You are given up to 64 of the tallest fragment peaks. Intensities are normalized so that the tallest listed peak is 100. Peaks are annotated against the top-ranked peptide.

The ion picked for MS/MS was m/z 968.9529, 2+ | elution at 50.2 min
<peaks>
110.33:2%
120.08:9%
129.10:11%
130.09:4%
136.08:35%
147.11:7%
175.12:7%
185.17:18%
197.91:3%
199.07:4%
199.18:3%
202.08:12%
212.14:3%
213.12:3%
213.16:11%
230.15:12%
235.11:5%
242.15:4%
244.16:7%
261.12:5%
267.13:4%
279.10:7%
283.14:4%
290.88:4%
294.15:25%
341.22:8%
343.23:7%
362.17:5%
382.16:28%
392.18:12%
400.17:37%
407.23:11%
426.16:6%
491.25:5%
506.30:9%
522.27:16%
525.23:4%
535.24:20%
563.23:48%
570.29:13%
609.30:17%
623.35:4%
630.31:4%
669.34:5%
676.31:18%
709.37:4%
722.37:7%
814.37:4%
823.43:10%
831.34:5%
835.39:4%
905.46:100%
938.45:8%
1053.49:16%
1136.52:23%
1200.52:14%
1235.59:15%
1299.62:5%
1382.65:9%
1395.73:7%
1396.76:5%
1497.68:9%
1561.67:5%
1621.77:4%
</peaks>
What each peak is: Imm-Y = 136.08, y10-CH4SO = 1136.52, a2 = 185.17, y5 = 609.30, y4 = 522.27, y9 = 1053.49, y11-CH4SO = 1235.59, y10 = 1200.52, internal LYD = 392.18, b2 = 213.16, y7 = 823.43, Imm-F = 120.08, y13-CH4SO = 1497.68, y12-CH4SO = 1382.65, y8 = 938.45, y6 = 722.37, y1 = 175.12, internal YDF = 426.16, b4 = 491.25, internal DFV = 362.17, y13 = 1561.67, internal YDFV = 525.23
Ranked matches:
1. VLYDFVM[Oxidation]DDTISPYSR (confidence 99%)
Formula: C87H129N19O29S | Theoretical neutral mass: 1935.8924 Da | Precursor mass error: -0.6 ppm | Intensity explained: 35% | Cleavages seen: 11 of 15 | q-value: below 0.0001 | Residues the ladder does not order: V1-L2, F5-V6, P13-S15

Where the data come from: Enzyme: trypsin. MS2 spectra: HCD, acquired on Orbitrap Fusion Lumos.